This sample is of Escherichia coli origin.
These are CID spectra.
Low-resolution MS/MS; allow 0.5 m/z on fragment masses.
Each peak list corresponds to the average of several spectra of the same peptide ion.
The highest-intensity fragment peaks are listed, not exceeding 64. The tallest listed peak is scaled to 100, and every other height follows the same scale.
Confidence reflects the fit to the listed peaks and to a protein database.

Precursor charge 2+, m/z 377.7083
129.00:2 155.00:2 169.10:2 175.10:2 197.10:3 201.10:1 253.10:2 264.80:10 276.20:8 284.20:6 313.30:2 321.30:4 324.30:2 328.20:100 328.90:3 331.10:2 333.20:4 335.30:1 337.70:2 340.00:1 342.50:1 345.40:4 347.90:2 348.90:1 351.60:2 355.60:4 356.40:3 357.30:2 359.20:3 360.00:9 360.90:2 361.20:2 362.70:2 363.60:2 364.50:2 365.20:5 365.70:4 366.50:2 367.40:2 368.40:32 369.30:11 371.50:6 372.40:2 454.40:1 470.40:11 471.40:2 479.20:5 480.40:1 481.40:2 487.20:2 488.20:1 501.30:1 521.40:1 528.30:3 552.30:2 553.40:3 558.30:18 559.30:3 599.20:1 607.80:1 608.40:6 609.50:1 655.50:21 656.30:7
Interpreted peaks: {"276.20": "y2 +EK", "558.30": "y5 +ANP", "655.50": "y6 +P", "328.20": "y6(2+)", "197.10": "b2 +VP", "479.20": "b5 +ANP", "608.40": "b6 +E", "470.40": "y4-NH3", "365.20": "b4-NH3", "169.10": "a2", "368.40": "precursor-H2O(2+)", "471.40": "y4-NH3+i", "480.40": "b5+i", "559.30": "y5+i", "609.50": "b6+i"}
Candidates:
1. VPANPEK | firm, 98%
Calculated monoisotopic mass: 753.4021 Da; Share of listed intensity explained: 61%; Backbone bonds with an ion: 4 of 6; Protein's organism: Escherichia coli; Order not shown by the fragments: A3-P5